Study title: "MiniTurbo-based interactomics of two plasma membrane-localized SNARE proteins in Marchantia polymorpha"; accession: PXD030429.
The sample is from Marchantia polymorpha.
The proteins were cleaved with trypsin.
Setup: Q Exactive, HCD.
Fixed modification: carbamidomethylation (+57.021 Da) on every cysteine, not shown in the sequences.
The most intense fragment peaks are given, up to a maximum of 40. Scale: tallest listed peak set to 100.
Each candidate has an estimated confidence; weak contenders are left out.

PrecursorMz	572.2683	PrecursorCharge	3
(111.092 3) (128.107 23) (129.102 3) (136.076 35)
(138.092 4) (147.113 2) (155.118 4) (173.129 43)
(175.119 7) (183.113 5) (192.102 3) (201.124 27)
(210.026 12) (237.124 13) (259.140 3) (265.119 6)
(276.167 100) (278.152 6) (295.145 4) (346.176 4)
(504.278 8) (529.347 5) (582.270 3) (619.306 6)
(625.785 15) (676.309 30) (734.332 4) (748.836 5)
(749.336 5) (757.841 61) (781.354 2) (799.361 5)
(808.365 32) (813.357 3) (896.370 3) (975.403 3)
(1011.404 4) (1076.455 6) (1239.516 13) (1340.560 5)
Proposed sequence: VTYTSSRADDDLDTR
Confidence in the match: firm
Modified residues: none | Elemental formula: C69H111N21O30 | Share of listed intensity explained: 79% | Bond coverage: 10 of 14 | Taxon: Marchantia polymorpha | Measured neutral mass: 1713.783 Da | Residues whose order the peaks leave open: S6-D9, L12-D13
Peak annotations:
mz,ion
136.076,Imm-Y
173.129,a(2)
175.119,y(1)
183.113,b(2)-H2O
201.124,b(2)
237.124,int(TY-CO)
259.140,y(2)-NH3
265.119,int(TY)
276.167,y(2)
346.176,b(3)-H2O
504.278,y(4)
582.270,y(10)^2
619.306,y(5)
625.785,y(11)^2
676.309,y(12)^2
734.332,y(6)
748.836,y(13)-H2O^2
749.336,y(13)-H2O^2 M+1
757.841,y(13)^2
799.361,y(14)-H2O^2
808.365,y(14)^2